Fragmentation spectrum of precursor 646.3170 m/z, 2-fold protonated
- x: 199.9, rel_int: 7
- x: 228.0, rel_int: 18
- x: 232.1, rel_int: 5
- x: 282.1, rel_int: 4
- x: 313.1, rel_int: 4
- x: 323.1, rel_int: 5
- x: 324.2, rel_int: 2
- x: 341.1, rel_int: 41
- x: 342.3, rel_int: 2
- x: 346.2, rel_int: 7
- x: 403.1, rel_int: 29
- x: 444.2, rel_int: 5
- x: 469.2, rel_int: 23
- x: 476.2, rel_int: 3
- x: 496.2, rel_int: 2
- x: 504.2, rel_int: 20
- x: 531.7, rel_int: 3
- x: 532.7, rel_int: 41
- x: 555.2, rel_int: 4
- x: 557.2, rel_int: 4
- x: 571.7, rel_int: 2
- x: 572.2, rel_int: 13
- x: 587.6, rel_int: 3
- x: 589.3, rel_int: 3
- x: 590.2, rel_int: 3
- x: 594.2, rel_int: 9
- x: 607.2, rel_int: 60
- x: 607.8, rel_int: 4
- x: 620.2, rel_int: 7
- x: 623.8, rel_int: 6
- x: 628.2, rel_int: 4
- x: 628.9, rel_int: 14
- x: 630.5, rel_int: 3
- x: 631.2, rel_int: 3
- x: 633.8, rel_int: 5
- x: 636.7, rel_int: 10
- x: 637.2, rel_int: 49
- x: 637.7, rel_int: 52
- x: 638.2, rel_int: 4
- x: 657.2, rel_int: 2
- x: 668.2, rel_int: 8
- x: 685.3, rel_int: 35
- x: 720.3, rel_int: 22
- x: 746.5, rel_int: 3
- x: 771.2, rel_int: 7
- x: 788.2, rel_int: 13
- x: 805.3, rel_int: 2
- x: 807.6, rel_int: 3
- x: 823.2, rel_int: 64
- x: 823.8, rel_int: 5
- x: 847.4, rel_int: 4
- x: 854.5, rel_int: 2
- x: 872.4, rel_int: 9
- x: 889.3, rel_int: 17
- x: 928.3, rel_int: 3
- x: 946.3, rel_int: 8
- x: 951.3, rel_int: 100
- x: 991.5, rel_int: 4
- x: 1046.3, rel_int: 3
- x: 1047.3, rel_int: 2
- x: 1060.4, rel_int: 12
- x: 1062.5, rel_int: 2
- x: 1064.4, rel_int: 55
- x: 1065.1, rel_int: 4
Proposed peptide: NLLQCICTGNGR
Est. probability: 99%
Modifications: none | Elemental formula: C51H90N18O17S2 | Monoisotopic mass: 1290.6173 Da | Precursor error: +1.7 ppm | Intensity explained: 77% | Source protein: Fibronectin (FN1, P02751) | Measured neutral mass: 1290.619 Da | Peptide ends: one end was not made by the enzyme
Peak assignments: 951.3 y9, 823.2 y8, 607.2 y6, 1064.4 y10, 637.7 p-H2O++, 532.7 y10++, 341.1 b3, 685.3 b6, 403.1 y4, 469.2 b4, 720.3 y7, 504.2 y5, 228.0 b2, 889.3 b8, 572.2 b5, 788.2 b7, 1060.4 b10, 872.4 b8-NH3, 946.3 b9, 668.2 b6-NH3, 346.2 y3, 323.1 b3-H2O, 232.1 y2, 313.1 a3, 555.2 b5-NH3, 928.3 b9-H2O, 476.2 y9++, 805.3 y8-H2O

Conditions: Origin (species): Homo sapiens. Enzyme: trypsin. Acquisition was done on LTQ Orbitrap Velos. MS2 resolution: low (0.5 m/z tolerance).